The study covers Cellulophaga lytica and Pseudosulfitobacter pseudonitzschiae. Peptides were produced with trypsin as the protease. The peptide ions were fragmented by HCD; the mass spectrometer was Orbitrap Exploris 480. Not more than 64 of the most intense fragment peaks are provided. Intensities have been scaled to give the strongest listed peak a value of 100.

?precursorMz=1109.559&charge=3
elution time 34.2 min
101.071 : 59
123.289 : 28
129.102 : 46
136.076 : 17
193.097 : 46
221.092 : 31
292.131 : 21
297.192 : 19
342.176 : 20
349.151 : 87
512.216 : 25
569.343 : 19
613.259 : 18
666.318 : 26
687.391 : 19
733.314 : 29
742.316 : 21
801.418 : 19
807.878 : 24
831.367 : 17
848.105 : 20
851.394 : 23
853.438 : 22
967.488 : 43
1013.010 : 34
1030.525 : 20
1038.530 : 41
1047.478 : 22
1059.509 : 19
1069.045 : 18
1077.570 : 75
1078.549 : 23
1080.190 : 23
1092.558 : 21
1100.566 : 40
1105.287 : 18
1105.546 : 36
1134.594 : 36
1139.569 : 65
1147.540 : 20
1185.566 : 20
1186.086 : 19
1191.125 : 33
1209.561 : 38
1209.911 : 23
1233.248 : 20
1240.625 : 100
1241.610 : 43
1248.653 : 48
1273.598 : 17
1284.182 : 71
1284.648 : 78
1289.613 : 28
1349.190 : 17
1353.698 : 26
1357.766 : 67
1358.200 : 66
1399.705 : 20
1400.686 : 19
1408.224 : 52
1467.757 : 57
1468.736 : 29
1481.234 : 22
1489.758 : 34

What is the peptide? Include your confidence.
GYQYTFADINPAKYNINLTTANSYQEAKK
Assignment confidence: fairly high, 90%

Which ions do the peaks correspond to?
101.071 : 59 imm. Q
123.289 : 28 n/a
129.102 : 46 y1-H2O
136.076 : 17 imm. Y
193.097 : 46 a2
221.092 : 31 b2
292.131 : 21 YQ internal
297.192 : 19 PAK internal
342.176 : 20 NIN internal
349.151 : 87 b3
512.216 : 25 b4
569.343 : 19 n/a
613.259 : 18 b5
666.318 : 26 n/a
687.391 : 19 n/a
733.314 : 29 n/a
742.316 : 21 b6-H2O
801.418 : 19 n/a
807.878 : 24 b14-H2O++
831.367 : 17 b7
848.105 : 20 n/a
851.394 : 23 n/a
853.438 : 22 y7
967.488 : 43 y8
1013.010 : 34 n/a
1030.525 : 20 n/a
1038.530 : 41 y9
1047.478 : 22 n/a
1059.509 : 19 n/a
1069.045 : 18 y19-NH3++
1077.570 : 75 y19++
1078.549 : 23 n/a
1080.190 : 23 n/a
1092.558 : 21 n/a
1100.566 : 40 n/a
1105.287 : 18 n/a
1105.546 : 36 n/a
1134.594 : 36 y20++
1139.569 : 65 y10
1147.540 : 20 n/a
1185.566 : 20 n/a
1186.086 : 19 n/a
1191.125 : 33 y21++
1209.561 : 38 n/a
1209.911 : 23 n/a
1233.248 : 20 n/a
1240.625 : 100 y11
1241.610 : 43 n/a
1248.653 : 48 y22++
1273.598 : 17 n/a
1284.182 : 71 y23++
1284.648 : 78 n/a
1289.613 : 28 n/a
1349.190 : 17 y24-NH3++
1353.698 : 26 y12
1357.766 : 67 n/a
1358.200 : 66 n/a
1399.705 : 20 y25-NH3++
1400.686 : 19 n/a
1408.224 : 52 y25++
1467.757 : 57 y13
1468.736 : 29 n/a
1481.234 : 22 y26-NH3++
1489.758 : 34 y26++

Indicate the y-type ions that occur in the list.
y7, y8, y9, y10, y11, y12, y13, y19, y20, y21, y22, y23, y25 and y26.